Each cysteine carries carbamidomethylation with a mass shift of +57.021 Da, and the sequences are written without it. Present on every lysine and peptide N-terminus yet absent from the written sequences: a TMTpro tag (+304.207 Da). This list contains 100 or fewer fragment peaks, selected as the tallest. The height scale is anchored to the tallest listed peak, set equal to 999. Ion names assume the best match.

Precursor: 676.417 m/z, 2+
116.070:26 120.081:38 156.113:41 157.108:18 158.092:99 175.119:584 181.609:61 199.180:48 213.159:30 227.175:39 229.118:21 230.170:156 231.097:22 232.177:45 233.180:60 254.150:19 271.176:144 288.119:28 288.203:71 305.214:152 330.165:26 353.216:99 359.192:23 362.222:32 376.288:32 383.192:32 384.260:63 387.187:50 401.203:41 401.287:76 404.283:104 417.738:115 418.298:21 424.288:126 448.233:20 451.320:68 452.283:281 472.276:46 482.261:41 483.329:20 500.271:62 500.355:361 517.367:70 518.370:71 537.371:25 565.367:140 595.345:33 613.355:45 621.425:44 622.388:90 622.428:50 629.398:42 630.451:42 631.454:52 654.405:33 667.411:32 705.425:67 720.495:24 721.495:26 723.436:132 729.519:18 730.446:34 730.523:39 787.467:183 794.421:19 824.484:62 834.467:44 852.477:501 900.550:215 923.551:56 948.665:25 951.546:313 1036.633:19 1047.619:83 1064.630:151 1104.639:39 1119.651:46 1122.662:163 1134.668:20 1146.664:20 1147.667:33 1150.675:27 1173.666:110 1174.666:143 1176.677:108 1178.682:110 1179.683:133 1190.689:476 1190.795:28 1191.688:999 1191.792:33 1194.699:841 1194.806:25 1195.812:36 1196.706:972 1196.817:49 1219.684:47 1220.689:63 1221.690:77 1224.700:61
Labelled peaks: imm F = 120.081; y1-H2O = 157.108; y1-NH3 = 158.092; y1 = 175.119; y2-NH3 = 271.176; internal GTE = 288.119; y2 = 288.203; whole tag = 305.214; internal TEV = 330.165; y3-NH3 = 384.260; internal GTEV = 387.187; internal LGTE = 401.203; y3 = 401.287; a1 = 424.288; b1 = 452.283; y4-NH3 = 483.329; y4 = 500.355; a2 = 537.371; b2 = 565.367; b3 = 622.388; y5 = 629.398; precursor-H2O++ = 667.411; b4-H2O = 705.425; b4 = 723.436; y6 = 730.446; y7 = 787.467; a5 = 824.484; b5-H2O = 834.467; b5 = 852.477; y8 = 900.550; a6 = 923.551; b6 = 951.546; a7 = 1036.633; b7 = 1064.630
Top candidate: FLGTEVLLR
Confidence: firm, 99%
Molecular formula: C57[13C]7H107N13[15N]2O16
Calculated monoisotopic mass: 1350.8196 Da
Backbone bonds with an ion: 8 of 8
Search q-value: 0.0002
Protein match: RNA-binding protein 12B (RBM12B, Q8IXT5)
Residues: 465-473
Species: Homo sapiens
Order not fixed by the main ion series: none

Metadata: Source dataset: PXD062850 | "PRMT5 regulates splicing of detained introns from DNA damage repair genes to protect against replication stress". The material is from Homo sapiens. Conditions of this sample: material: Merkel cell carcinoma cells. Enzymatic digestion was performed using trypsin. Precursors were fragmented using HCD; instrument: Orbitrap Eclipse.